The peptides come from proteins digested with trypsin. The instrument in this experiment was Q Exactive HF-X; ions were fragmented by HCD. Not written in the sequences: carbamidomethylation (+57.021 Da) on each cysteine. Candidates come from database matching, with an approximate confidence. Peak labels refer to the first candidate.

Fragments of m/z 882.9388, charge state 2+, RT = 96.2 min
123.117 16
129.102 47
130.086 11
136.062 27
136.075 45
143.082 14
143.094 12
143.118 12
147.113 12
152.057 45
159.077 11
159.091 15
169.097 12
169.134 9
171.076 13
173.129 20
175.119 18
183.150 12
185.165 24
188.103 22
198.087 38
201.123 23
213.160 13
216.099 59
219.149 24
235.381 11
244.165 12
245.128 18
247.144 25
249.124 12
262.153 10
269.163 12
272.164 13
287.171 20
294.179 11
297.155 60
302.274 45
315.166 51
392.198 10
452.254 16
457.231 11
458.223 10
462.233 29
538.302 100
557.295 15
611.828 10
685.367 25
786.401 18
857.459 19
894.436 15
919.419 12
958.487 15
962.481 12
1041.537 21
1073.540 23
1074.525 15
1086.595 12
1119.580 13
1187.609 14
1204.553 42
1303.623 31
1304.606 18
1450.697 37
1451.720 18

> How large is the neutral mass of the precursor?
1763.863 Da, i.e. (m/z − 1.00728) × 2.

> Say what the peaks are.
- 147.113: y1 +K
- 294.179: y2 +F
- 538.302: y4 +PF
- 685.367: y5 +F
- 857.459: y7 +AT
- 958.487: y8 +T
- 1073.540: y9 +D
- 1204.553: y10 +M
- 1303.623: y11 +V
- 1450.697: y12 +F
- 216.099: b2 +NT
- 315.166: b3 +V
- 462.233: b4 +F
- 129.102: y1-H2O
- 130.086: y1-NH3
- 198.087: b2-H2O
- 297.155: b3-H2O
- 188.103: a2
- 287.171: a3
- 173.129: internal-TV-CO
- 201.123: internal-TV
- 219.149: internal-VF-CO
- 245.128: internal-FP
- 247.144: internal-VF
- 249.124: internal-TF
- 392.198: internal-FPF

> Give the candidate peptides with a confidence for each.
NTVFVMDTATFPFFK (confident, 99%)

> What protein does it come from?
Peptide-methionine (S)-S-oxide reductase (Esi_0004_0262, D8LMK2), residues 239 to 253.

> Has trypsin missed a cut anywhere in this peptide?
None were missed.